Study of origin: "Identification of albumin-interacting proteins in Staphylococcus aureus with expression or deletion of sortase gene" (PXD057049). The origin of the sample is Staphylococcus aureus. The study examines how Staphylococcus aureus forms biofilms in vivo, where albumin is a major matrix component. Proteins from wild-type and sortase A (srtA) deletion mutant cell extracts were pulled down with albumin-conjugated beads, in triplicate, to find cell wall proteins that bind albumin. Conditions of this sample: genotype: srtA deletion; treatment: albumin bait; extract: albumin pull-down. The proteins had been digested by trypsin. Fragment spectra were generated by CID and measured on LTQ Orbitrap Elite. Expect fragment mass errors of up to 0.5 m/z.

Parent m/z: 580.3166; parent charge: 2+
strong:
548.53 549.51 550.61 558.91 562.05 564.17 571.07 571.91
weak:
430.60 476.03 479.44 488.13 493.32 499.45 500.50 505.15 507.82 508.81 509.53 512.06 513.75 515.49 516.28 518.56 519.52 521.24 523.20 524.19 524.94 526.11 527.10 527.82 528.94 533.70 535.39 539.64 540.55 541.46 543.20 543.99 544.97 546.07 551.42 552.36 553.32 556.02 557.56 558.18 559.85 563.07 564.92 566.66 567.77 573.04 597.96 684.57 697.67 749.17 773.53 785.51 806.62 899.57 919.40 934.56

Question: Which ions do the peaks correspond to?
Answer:
- y5, 499.45
- y8, 785.51
- y9, 899.57
- b4, 476.03
- prec-H2O 2+, 571.07
- y5 iso1, 500.50

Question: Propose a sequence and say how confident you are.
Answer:
- M[Oxidation]LNTGKGPAVR | almost certain, 99%

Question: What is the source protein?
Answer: tRNA uridine 5-carboxymethylaminomethyl modification enzyme MnmG (mnmG, P64229), residues 81 to 91.

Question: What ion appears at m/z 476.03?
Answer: The peak at m/z 476.03 is assigned to b4, which represents the first 4 residues (MLNT), charge 1+.

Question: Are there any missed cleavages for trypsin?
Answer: Missed cleavages: 1; C-terminal to K6.